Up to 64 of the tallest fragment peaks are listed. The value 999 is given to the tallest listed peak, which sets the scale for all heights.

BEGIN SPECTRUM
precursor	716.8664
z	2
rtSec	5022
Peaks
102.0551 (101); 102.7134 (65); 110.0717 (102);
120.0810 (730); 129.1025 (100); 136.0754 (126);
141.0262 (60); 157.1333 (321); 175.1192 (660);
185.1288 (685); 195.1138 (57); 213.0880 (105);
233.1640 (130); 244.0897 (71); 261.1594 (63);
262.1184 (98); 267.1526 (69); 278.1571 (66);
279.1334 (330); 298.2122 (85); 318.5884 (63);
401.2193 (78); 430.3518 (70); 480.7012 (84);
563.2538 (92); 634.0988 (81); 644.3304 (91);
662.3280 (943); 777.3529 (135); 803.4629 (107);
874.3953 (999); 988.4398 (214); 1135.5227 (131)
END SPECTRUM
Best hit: LALFNPDVSWDR (confident)
PTMs: none; Bonds covered: 8 of 11; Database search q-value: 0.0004; Taxon: Mus musculus; Measured neutral mass: 1431.718 Da; Order not fixed by the main ion series: L1-A2, S9-D11
Identified fragments:
175.1192,y1 +R
563.2538,y4 +SWD
662.3280,y5 +V
777.3529,y6 +D
874.3953,y7 +P
988.4398,y8 +N
1135.5227,y9 +F
185.1288,b2 +LA
298.2122,b3 +L
157.1333,a2
213.0880,internal-PD
233.1640,internal-LF-28
261.1594,internal-LF
262.1184,internal-FN
120.0810,imm F

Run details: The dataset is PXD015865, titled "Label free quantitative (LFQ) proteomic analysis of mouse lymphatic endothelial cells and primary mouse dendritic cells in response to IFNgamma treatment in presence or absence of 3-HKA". Material from Mus musculus was analysed. The sample was digested using trypsin. Mass spectrometer used: Q Exactive.